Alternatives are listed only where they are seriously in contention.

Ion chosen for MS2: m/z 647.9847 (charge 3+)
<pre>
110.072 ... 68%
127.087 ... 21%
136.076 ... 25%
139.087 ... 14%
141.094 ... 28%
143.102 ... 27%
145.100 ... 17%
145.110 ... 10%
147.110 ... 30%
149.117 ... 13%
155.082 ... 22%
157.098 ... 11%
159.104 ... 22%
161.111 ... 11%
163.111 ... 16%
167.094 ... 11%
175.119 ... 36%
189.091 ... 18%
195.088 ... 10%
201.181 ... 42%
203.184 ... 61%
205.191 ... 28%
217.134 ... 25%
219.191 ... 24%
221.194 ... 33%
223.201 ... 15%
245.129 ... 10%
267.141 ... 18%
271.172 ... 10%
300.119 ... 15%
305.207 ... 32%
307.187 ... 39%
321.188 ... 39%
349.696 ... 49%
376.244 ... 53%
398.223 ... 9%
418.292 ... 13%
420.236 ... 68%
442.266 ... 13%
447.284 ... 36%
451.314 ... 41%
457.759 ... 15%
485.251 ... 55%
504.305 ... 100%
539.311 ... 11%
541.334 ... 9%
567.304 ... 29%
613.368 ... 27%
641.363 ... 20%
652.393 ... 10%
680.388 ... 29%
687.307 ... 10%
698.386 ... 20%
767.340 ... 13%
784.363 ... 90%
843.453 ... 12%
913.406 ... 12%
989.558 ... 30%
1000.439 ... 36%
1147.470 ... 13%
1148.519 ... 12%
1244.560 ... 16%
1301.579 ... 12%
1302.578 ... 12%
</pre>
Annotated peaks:
175.119 y(1)
485.251 y(3)
687.307 y(5)
784.363 y(6)
913.406 y(7)
1000.439 y(8)
1244.560 y(10)
1301.579 y(11)
376.244 b(1)
447.284 b(2)
504.305 b(3)
641.363 b(4)
321.188 b(4)++
698.386 b(5)
349.696 b(5)++
398.223 b(6)++
767.340 y(6)-NH3
680.388 b(5)-H2O
613.368 a(4)
127.087 internal-GP-CO
155.082 internal-GP
167.094 internal-GH-CO
195.088 internal-GH
217.134 internal-PF-CO
245.129 internal-PF
300.119 internal-PSD
110.072 imm H
136.076 imm Y
1302.578 y(11) M+1
Ranking:
  [+304.2054]-AAGHGPFSEPSDFYR, 99%
Modified residues: an iTRAQ 8-plex tag on the N-terminus
Theoretical neutral mass: 1940.9324 Da
Precursor mass error: -0.1 ppm
Matched intensity: 53%
Measured neutral mass: 1940.932 Da
Specificity: one end was not made by the enzyme

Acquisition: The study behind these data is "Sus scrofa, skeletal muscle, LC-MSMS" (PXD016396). Source organism: Sus scrofa domesticus. The proteins underwent trypsin digestion. Precursors were fragmented using HCD; instrument: Orbitrap Fusion.